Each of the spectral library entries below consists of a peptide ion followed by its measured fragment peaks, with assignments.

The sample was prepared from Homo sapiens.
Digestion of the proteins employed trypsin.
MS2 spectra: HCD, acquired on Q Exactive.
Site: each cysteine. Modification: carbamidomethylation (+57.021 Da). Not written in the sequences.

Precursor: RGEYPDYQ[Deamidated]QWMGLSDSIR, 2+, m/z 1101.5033
129.103 188
136.076 279 imm. Y
157.109 78 y(1)-H2O
158.093 75 y(1)-NH3
159.092 214 imm. W
173.129 130 int LS-CO
175.120 586 y(1)
187.108 156
201.124 111 int LS
226.119 96
315.176 91 a(3)
326.146 91 b(3)-NH3
343.173 256 b(3)
344.103 97
362.113 124
375.236 898 y(3)
489.205 78 b(4)-NH3
506.238 150 b(4)
634.288 73
646.328 87
692.337 164
701.289 186 b(6)-NH3
718.317 999 b(6)
720.315 69
747.396 94 y(7)
855.403 95
878.431 77 y(8)
946.460 69
1001.494 100
1010.415 175 b(8)
1011.437 84
1041.470 139
1042.464 141
1064.516 76 y(9)
1065.514 99 y(9) isotope
1072.491 77
1080.502 91
1081.485 65
1087.513 106
1092.506 209 precursor-H2O++
1092.993 712 precursor-NH3++
1138.478 134 b(9)
1180.548 73
1192.576 133 y(10)
1208.573 78
1266.583 413
1269.588 84
1276.589 70
1277.564 61
1324.599 76
1337.660 62
1379.649 181
1380.676 140
1381.653 80
1455.618 74 b(11)
1484.688 582 y(12)
1485.689 608 y(12) isotope
1696.784 146 y(14)
1827.779 299 b(15)
1828.761 383
1859.817 101 y(15)
1860.857 89
2027.873 74 b(17)
2045.892 85 y(17)
Estimated probability: 0.98

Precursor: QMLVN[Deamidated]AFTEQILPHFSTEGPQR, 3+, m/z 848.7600
129.103 250
130.066 120
132.081 82
136.076 363
147.113 68
159.092 465
167.082 138
173.129 205
175.120 160 y(1)
184.109 139
185.166 117 int LV-CO
187.145 63
197.129 70
199.182 76
201.124 133
213.161 74 int LV
215.140 95
219.150 90
232.113 98 a(2)
233.166 75
235.121 112 int PH
242.097 99 b(2)-H2O
243.135 87
247.145 62
258.109 62 int EQ
260.108 171 b(2)
355.180 78 b(3)-H2O
356.164 180 b(3)-NH3
359.158 84 int TEQ
373.191 161 b(3)
455.234 70 b(4)-NH3
457.253 153 y(4)
472.246 67
529.758 82 y(9)++
569.282 90 b(5)-H2O
578.279 157 y(10)++
700.619 63
732.375 64
774.375 151 y(7)
775.392 68
777.390 63
805.391 85 b(7)
834.427 69
842.753 102 precursor-H2O+++
859.457 76
870.438 103 y(15)++
904.459 65
918.465 70
921.452 180 y(8)
934.483 81
944.488 154
947.459 61
980.489 93
1015.521 66
1037.007 157 y(18)++
1058.516 89 y(9)
1059.518 117 y(9) isotope
1086.545 64 y(19)++
1087.040 101 y(19)++ isotope
1145.549 92 b(10)-H2O
1155.559 999 y(10)
1186.581 64
1268.632 247 y(11)
1381.734 95 y(12)
Estimated probability: 0.95

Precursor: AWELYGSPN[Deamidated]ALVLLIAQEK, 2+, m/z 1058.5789
129.103 92 y(1)-H2O
130.066 100
132.081 116
136.076 186 imm. Y
159.092 244 imm. W
173.129 87
175.120 62
187.087 266
201.124 120
213.087 46 int PN[Deamidated]
215.140 88 int EL-CO
230.130 299 a(2)
243.134 100 int EL
249.161 52
258.125 999 b(2)
258.144 57 y(2)-H2O
270.107 97
276.156 77 y(2)
284.126 68 int PN[Deamidated]A
314.208 48
316.130 144 int WE
326.244 51 int LVL
384.194 49
386.206 48 y(3)-H2O
387.166 849 b(3)
397.208 90 int PN[Deamidated]AL
404.215 65 y(3)
429.215 80 int WEL
472.257 46 a(4)
475.253 404 y(4)
477.238 56
496.280 135 int PN[Deamidated]ALV
500.253 184 b(4)
505.211 61
547.254 49
550.236 63
588.337 252 y(5)
609.365 154 int PN[Deamidated]ALVL
618.296 71
622.315 55
640.331 49
701.419 264 y(6)
722.445 177
753.415 70
789.361 67 b(7)-H2O
807.370 57 b(7)
814.506 270 y(7)
835.517 63
836.533 45
848.488 49
866.504 97
913.579 129 y(8)
1026.669 49
1029.559 50
1049.576 49 precursor-H2O++
1050.594 57
1097.694 76 y(10)
1164.624 47
1309.779 564 y(12)
1396.809 155 y(13)
1398.799 57
1453.830 453 y(14)
1616.895 228 y(15)
1729.958 72
Estimated probability: 0.90